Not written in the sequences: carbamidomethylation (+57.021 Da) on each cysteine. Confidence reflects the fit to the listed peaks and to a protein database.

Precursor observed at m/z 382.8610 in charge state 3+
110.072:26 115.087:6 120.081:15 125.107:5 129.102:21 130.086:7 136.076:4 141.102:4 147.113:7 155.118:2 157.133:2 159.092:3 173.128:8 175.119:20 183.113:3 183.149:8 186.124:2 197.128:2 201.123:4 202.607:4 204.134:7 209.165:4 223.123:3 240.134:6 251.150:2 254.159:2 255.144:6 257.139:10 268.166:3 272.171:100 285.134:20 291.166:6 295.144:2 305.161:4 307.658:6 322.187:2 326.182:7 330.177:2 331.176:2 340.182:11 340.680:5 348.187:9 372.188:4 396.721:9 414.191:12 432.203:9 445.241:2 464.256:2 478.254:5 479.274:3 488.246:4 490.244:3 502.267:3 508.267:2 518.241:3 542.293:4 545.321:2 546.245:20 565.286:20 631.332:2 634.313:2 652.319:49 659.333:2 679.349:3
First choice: HFFNITDPR
Conf.: 0.99
PTMs: none
Chemical formula: C53H75N15O14
Calculated monoisotopic mass: 1145.5618 Da
Explained intensity: 46%
Bonds covered: 6 of 8
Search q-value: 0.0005
From protein: Sideroflexin-2 (Sfxn2, Q925N2)
Protein positions: 26-34
Ions assigned: 110.072 (immonium H), 120.081 (immonium F), 175.119 (y1), 254.159 (y2-H2O), 255.144 (y2-NH3), 257.139 (a2), 272.171 (y2), 285.134 (b2), 295.144 (int FF), 414.191 (b3-H2O), 432.203 (b3), 488.246 (y4), 546.245 (b4), 631.332 (a5), 659.333 (b5)

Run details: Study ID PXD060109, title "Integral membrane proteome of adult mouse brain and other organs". The sample under study is from Mus musculus. Sample details: genotype: wild type; material: kidney; extract: integral membrane fraction (carbonate-extracted); time: adult. Digestion enzyme: trypsin.